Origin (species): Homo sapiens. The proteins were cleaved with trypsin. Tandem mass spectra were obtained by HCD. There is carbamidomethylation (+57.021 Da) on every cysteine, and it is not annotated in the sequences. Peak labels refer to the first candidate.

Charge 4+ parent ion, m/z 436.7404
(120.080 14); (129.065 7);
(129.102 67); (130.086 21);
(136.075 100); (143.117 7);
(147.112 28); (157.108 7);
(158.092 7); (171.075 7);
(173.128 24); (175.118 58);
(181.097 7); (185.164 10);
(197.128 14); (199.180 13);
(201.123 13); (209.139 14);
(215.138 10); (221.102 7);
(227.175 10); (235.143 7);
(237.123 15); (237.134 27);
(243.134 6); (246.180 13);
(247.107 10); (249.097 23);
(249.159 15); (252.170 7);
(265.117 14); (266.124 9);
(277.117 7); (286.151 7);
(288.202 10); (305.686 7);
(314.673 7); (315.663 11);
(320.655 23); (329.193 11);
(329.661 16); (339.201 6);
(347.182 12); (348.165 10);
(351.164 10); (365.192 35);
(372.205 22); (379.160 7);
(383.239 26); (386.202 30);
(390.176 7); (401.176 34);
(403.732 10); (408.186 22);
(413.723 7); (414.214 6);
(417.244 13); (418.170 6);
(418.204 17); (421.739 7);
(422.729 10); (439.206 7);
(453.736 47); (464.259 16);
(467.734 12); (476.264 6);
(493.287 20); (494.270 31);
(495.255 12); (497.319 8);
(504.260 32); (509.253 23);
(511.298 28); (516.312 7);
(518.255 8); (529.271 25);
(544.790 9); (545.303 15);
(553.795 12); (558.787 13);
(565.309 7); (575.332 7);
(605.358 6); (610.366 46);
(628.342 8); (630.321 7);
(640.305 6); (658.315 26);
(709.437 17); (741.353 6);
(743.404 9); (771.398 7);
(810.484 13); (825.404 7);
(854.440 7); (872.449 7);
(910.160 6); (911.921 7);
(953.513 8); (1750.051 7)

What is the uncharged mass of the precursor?
The neutral mass is 1742.932 Da, from (m/z − 1.00728) × 4.

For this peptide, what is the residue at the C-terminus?
Residue: lysine (K).

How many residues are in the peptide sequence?
The peptide has 14 residues.

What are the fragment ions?
imm(Y) 136.075; y1-H2O 129.102; y5 610.366; internal VQH 365.192; b3 401.176; y4-NH3 494.270; b6²⁺ 386.202; y4 511.298; y1 147.112; b5 658.315; y3 383.239; b4 529.271; b8-H2O²⁺ 509.253; b5-H2O²⁺ 320.655; y1-NH3 130.086; y4-H2O 493.287; y6 709.437; internal VVQH 464.259; b5²⁺ 329.661; y7 810.484; b9-H2O²⁺ 558.787; y2 246.180; b7²⁺ 467.734; a6 743.404; b8²⁺ 518.255; b2 286.151; a5 630.321; b6 771.398; y5²⁺ 305.686; b5-H2O 640.305

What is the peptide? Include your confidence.
REDKELYTVVQHVK
Confidence in the match: confident, 99%